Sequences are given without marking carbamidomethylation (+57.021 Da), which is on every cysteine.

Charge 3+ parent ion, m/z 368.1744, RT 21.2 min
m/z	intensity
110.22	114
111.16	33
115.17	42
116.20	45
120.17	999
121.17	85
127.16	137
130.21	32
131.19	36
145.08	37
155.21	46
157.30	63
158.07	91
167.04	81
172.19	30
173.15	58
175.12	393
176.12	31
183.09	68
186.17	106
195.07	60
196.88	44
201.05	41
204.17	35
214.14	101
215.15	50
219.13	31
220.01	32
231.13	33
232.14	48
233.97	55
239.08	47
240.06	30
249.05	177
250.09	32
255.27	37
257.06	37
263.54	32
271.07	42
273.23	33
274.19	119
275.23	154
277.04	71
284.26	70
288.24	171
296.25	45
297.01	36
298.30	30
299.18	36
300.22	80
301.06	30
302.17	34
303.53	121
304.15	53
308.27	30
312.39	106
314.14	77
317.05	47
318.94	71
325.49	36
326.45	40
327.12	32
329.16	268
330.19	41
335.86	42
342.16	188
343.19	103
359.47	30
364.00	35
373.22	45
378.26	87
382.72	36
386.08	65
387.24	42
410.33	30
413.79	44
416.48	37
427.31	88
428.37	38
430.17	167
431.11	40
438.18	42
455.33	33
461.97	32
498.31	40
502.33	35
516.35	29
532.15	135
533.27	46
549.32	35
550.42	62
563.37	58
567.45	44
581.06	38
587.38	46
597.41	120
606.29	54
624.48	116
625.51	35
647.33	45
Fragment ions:
y1 175.12
y2 232.14
y3 329.16
y4 430.17
y6 624.48
y7²⁺ 378.26
b2 277.04
y1-NH3 158.07
y2-H2O 214.14
b8-H2O²⁺ 427.31
a2 249.05
imm(H) 110.22
imm(F) 120.17
y4 M+1 431.11
y6 M+1 625.51
Proposed sequence: FEAMGHTPGR 0.99
Calculated mass: 1101.5026 Da
Precursor error: -1.1 ppm
Share of listed intensity explained: 37%
Backbone bonds with an ion: 7 of 9
Observed mass: 1101.501 Da

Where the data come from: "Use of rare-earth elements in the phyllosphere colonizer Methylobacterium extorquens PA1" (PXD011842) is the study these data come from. organism=Methylorubrum extorquens PA1. Conditions of this sample: strain: PA1; material: bacterial cells. The digesting enzyme was trypsin. Data were collected with HCD fragmentation on Orbitrap Fusion. Fragment m/z values are accurate only to about 0.5.